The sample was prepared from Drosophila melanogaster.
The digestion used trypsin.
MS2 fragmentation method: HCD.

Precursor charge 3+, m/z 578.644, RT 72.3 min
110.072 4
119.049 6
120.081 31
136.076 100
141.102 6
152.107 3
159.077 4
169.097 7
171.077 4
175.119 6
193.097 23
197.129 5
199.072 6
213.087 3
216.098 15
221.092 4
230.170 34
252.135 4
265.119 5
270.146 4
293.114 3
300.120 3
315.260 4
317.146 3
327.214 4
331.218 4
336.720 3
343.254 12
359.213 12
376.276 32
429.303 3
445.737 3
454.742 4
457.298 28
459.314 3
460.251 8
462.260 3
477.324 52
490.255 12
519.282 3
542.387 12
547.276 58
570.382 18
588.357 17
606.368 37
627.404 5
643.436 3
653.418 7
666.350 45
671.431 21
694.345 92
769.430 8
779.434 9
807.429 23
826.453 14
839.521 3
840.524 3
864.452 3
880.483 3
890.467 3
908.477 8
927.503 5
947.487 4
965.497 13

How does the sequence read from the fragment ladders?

For precursor m/z 578.644 and charge 3+: neutral mass 1732.910 Da.

With water plus a proton (19.018) as the starting point, the y ladder from the C-terminus reads:
y1 376.276: +357.258 = K(+229.16)
y2 477.324: +101.048 = T
y3 606.368: +129.044 = E
y4 769.430: +163.062 = Y
y5 826.453: +57.023 = G
y6 927.503: +101.050 = T
Last y -> MH+ (whole peptide): 806.41 = residues left unassigned

The b series is read from the N-terminus and starts from a proton (1.007):
b1 359.213: +358.206 = E with the terminal +229.16
b2 490.255: +131.042 = M
b3 547.276: +57.021 = G
b4 694.345: +147.069 = F
b5 807.429: +113.084 = L/I
b6 908.477: +101.048 = T
b7 965.497: +57.020 = G

Answer: the peptide is (+229.16)-EMGFLTGYETK(+229.16), with calculated mass 1732.911 Da. Telling L from I takes more than these masses.

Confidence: very high
Identified fragments: y1 = 376.276, y2 = 477.324, y3 = 606.368, y4 = 769.430, y5 = 826.453, y6 = 927.503, b1 = 359.213, b2 = 490.255, b3 = 547.276, b4 = 694.345, b5 = 807.429, b6 = 908.477, b7 = 965.497, y2-H2O = 459.314, y3-H2O = 588.357, b6-H2O = 890.467, b7-H2O = 947.487, a1 = 331.218, a2 = 462.260, a3 = 519.282, a4 = 666.350, a5 = 779.434, a6 = 880.483, internal-TG = 159.077, internal-GY-CO = 193.097, internal-GY = 221.092, internal-YE-CO = 265.119, internal-YE = 293.114, imm. F = 120.081, imm. Y = 136.076, cleaved tag = 230.170